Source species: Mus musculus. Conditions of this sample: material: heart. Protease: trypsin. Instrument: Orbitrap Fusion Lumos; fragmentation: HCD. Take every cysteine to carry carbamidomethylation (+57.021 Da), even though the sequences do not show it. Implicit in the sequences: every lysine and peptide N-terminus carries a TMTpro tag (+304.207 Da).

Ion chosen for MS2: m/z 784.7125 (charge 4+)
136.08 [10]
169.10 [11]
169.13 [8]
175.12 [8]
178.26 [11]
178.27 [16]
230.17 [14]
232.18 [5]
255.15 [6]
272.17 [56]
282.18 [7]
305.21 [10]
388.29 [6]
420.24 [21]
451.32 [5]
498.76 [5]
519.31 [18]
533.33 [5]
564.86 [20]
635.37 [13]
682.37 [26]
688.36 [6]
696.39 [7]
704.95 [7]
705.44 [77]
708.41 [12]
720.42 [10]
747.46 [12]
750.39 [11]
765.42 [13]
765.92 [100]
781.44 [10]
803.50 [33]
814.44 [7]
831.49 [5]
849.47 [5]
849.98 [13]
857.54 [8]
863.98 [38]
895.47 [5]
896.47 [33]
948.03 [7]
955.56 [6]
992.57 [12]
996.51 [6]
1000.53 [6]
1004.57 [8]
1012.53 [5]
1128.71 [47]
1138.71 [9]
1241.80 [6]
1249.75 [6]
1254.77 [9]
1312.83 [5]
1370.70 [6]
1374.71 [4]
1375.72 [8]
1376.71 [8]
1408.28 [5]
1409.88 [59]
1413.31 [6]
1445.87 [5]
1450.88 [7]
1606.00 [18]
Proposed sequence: DVYVDSKDPVPALPVKVEPR - very high
Modifications: only the fixed ones; Chemical formula: C125[13C]21H238N28[15N]6O40; Bonds covered: 14 of 19; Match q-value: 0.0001; From protein: NADH dehydrogenase [ubiquinone] 1 alpha subcomplex assembly factor 4 (Ndufaf4, Q9D1H6); Taxon: Mus musculus; Observed mass: 3134.821 Da; Residues whose order the peaks leave open: S6-K7, P14-E18
Peak labels:
* 175.12 = y1+
* 272.17 = y2+
* 1128.71 = y7+
* 564.86 = y7++
* 1241.80 = y8+
* 1312.83 = y9+
* 1409.88 = y10+
* 705.44 = y10++
* 1606.00 = y12+
* 803.50 = y12++
* 747.46 = y15+++
* 420.24 = b1+
* 519.31 = b2+
* 682.37 = b3+
* 781.44 = b4+
* 896.47 = b5+
* 708.41 = b7++
* 765.92 = b8++
* 814.44 = b9++
* 863.98 = b10++
* 948.03 = b12++
* 1004.57 = b13++
* 955.56 = b18+++
* 255.15 = y2-NH3+
* 169.10 = int(PA)
* 282.18 = int(PAL)
* 635.37 = int(DSK)
* 750.39 = int(DSKD)
* 857.54 = int(PVKVE)
* 136.08 = immonium Y
* 305.21 = whole tag